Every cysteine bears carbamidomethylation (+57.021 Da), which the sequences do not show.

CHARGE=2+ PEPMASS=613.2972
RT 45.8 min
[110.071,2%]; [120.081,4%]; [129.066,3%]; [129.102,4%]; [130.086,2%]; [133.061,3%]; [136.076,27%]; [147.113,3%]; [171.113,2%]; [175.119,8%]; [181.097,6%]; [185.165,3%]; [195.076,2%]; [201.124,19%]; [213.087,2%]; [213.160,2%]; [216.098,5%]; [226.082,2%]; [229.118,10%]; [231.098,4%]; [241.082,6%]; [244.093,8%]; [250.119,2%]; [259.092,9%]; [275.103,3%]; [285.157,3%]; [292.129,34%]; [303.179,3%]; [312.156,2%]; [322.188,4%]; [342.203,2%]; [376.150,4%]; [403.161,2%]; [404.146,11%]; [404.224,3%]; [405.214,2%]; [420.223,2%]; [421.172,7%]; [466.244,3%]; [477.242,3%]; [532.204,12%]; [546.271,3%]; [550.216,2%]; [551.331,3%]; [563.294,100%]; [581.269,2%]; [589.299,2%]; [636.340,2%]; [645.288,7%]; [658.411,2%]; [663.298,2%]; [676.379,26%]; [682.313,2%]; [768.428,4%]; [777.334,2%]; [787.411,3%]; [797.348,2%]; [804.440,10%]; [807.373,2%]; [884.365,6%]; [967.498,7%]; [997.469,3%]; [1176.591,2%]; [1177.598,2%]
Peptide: Q(deam)EYQLPYQR (confidence 99%)
Modified residues: deamidation on Q1
Monoisotopic mass: 1224.5775 Da
Mass error: +1.9 ppm
Explained intensity: 67%
Bond coverage: 7 of 8
Source protein: Telethonin (TCAP, O15273)
Residues: 79-87
Precursor neutral mass: 1224.580 Da
Stretches of unproven order: Q1-E2
Peak assignments:
175.119  y(1)+
303.179  y(2)+
466.244  y(3)+
563.294  y(4)+
676.379  y(5)+
804.440  y(6)+
967.498  y(7)+
259.092  b(2)+
550.216  b(4)+
663.298  b(5)+
546.271  y(4)-NH3+
787.411  y(6)-NH3+
241.082  b(2)-H2O+
404.146  b(3)-H2O+
532.204  b(4)-H2O+
645.288  b(5)-H2O+
231.098  a(2)+
292.129  internal YQ
403.161  internal EYQ-H2O
405.214  internal YQL
421.172  internal EYQ
136.076  Imm-Y

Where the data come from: Sampled organism(s): Homo sapiens. Acquired with HCD fragmentation.